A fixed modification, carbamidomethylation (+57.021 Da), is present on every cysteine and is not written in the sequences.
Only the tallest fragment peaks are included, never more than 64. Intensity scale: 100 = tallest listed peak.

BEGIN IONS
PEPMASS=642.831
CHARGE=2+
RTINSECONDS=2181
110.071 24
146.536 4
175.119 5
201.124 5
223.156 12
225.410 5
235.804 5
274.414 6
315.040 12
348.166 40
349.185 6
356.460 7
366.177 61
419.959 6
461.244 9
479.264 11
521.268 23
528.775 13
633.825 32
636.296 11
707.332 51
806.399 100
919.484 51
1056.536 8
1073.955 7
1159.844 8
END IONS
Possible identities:
  EVHIVADATSSR - 0.99
Modifications: none
Calculated monoisotopic mass: 1283.6470 Da
Explained intensity: 84%
Bond coverage: 8 of 11
Source protein: Isochorismatase domain-containing protein 1 (ISOC1, Q96CN7)
Species: Homo sapiens
Order not fixed by the main ion series: E1-V2, A8-T9
Fragment assignments: 110.071 = imm(H); 175.119 = y1; 201.124 = a2; 348.166 = b3-H2O; 349.185 = y3; 366.177 = b3; 479.264 = b4; 521.268 = y5; 528.775 = y10++; 633.825 = prec-H2O++; 636.296 = y6; 707.332 = y7; 806.399 = y8; 919.484 = y9; 1056.536 = y10

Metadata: This sample is of Homo sapiens origin. MS2 fragmentation method: HCD.